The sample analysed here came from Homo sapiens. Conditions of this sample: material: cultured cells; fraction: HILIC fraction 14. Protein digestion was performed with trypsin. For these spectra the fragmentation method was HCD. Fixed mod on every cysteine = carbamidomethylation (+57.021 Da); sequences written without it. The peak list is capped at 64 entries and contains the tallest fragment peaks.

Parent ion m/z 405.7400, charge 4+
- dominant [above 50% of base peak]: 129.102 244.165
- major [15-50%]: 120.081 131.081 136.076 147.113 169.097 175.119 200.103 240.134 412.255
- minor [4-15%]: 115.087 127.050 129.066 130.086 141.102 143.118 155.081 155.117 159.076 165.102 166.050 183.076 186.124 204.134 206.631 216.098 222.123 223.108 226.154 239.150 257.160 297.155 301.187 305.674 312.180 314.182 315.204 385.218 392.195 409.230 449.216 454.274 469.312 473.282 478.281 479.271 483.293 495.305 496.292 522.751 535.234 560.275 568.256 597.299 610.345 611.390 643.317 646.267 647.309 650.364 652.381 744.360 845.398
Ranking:
1) AQKGQKAPAQKAPAPK via the M+1 peak | probable, 90%
Calculated monoisotopic mass: 1617.9315 Da
Bonds covered: 9 of 15
Source protein: Large ribosomal subunit protein eL14 (RPL14, P50914)
Organism: Homo sapiens
Residues whose order the peaks leave open: A1-Q2, K3-G4, Q5-A7, P8-Q10
Peak annotations:
129.102  y1-18
130.086  y1-17
147.113  y1
183.076  b2-17
200.103  b2
206.631  y4(2+)
226.154  y2-18
240.134  int(APA)
244.165  y2
297.155  int(PAQ)
314.182  int(QKG)
315.204  y3
385.218  b4
412.255  y4
454.274  y9(2+)
483.293  y5
611.390  y6